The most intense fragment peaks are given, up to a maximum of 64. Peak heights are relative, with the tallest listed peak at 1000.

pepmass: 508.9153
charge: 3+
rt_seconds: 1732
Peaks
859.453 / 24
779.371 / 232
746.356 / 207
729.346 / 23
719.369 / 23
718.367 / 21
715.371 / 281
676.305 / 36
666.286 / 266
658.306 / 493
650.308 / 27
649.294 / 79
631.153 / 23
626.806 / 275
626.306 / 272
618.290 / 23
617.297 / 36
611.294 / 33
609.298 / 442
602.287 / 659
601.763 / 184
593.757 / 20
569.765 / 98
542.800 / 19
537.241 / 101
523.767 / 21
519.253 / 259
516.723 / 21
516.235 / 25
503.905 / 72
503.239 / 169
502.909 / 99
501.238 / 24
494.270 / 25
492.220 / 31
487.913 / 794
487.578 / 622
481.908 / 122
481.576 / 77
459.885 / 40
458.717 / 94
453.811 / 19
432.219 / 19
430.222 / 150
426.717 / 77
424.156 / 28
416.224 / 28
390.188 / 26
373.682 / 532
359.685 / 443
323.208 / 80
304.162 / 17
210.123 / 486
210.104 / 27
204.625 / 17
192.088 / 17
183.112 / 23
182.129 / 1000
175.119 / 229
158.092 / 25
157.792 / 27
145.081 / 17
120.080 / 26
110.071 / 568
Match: unknown

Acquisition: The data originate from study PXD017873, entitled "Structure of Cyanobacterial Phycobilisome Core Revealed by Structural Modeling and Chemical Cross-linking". The biological material was derived from Synechocystis sp. PCC 6803 substr. GT-S. Digestion of the proteins employed trypsin. Mass spectrometer used: Q Exactive HF.